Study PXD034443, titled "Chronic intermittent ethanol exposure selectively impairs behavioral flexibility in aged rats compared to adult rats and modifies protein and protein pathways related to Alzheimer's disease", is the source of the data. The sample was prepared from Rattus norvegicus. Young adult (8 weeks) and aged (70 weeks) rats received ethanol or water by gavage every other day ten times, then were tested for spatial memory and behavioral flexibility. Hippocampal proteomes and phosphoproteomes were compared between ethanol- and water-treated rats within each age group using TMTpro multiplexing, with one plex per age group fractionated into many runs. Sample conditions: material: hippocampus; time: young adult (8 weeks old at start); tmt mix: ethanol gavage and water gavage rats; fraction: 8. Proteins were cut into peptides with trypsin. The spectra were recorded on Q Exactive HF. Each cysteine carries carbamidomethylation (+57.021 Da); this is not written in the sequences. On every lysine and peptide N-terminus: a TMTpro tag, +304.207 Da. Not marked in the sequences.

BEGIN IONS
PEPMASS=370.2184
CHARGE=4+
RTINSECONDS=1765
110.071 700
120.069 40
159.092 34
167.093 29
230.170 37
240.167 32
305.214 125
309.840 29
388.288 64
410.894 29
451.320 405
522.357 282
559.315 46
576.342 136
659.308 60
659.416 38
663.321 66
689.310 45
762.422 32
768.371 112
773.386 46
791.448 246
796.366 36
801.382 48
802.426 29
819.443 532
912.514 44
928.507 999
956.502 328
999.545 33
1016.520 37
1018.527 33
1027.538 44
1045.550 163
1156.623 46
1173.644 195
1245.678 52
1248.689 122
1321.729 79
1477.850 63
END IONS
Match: RDWGHAK, 99%
Modified residues: only the fixed ones
Formula: C54[13C]14H106N16[15N]4O16
Calculated mass: 1476.8447 Da
Precursor error: -0.1 ppm
Cleavages seen: 5 of 6
Protein: GDP-mannose 4,6 dehydratase (Gmds, F7FFK9)
Position in protein: 247-253
Organism: Rattus norvegicus
Precursor neutral mass: 1476.844 Da
Stretches of unproven order: R1-D2
Fragment assignments:
110.071	imm(H)
159.092	imm(W)
305.214	intact tag
451.320	y1
522.357	y2
559.315	b2-NH3
576.342	b2
659.416	y3
762.422	b3
791.448	a4
819.443	b4
928.507	a5
956.502	b5
999.545	a6
1027.538	b6
1477.850	parent